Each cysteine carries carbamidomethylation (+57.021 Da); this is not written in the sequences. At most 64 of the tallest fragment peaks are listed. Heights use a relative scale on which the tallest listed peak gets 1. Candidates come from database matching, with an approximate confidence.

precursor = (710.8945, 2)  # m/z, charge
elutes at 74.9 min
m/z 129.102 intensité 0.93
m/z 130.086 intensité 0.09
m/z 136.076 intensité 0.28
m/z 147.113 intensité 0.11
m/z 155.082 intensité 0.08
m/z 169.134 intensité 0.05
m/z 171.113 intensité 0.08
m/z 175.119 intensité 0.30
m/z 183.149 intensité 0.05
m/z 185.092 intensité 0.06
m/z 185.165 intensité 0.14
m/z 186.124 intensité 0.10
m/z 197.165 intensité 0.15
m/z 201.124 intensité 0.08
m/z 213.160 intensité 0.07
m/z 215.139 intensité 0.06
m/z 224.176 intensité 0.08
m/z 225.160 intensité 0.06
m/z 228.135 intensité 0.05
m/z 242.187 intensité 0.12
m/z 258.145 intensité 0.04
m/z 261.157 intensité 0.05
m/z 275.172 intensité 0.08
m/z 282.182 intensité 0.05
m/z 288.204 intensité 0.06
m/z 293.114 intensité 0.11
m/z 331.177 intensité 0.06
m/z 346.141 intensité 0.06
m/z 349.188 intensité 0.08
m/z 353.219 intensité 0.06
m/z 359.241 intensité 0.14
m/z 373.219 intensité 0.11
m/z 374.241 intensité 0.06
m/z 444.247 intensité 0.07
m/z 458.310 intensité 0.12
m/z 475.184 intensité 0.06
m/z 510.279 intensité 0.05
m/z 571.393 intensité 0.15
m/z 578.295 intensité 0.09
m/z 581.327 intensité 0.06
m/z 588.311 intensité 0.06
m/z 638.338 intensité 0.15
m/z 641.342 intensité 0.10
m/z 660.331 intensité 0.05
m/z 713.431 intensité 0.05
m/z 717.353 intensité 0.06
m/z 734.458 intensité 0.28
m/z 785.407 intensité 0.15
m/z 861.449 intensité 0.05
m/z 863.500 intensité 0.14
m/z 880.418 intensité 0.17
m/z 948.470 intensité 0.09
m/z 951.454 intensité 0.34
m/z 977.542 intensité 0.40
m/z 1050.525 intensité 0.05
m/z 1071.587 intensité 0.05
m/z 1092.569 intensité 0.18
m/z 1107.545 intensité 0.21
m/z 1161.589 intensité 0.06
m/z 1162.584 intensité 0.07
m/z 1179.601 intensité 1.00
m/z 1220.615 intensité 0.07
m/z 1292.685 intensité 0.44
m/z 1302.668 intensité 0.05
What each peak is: 175.119 -> y1 +R; 288.204 -> y2 +I; 359.241 -> y3 +A; 458.310 -> y4 +V; 571.393 -> y5 +L; 734.458 -> y6 +Y; 863.500 -> y7 +E; 977.542 -> y8 +N; 1092.569 -> y9 +D; 1179.601 -> y10 +S; 1292.685 -> y11 +L; 242.187 -> b2 +KL; 444.247 -> b4 +SD; 1161.589 -> y10-H2O; 1162.584 -> y10-NH3; 638.338 -> y11-NH3^2+; 224.176 -> b2-H2O; 225.160 -> b2-NH3; 171.113 -> internal VA; 185.165 -> internal LV-CO; 201.124 -> internal LS; 213.160 -> internal LV; 293.114 -> internal EY; 136.076 -> Imm-Y
Candidate: KLSDNEYLVAIR
Confidence: confident
PTMs: none
Molecular formula: C63H105N17O20
Matched intensity: 52%
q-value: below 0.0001
Species: Fusobacterium nucleatum
Neutral mass: 1419.774 Da

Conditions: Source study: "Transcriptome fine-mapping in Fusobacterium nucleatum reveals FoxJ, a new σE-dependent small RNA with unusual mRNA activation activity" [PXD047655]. The sample was sourced from Fusobacterium nucleatum subsp. nucleatum ATCC 23726. Sample conditions: strain: ATCC 23726; material: cells; genome: NZ_CP028109.1. The digestion used trypsin. Which instrument and fragmentation? Orbitrap Fusion and HCD.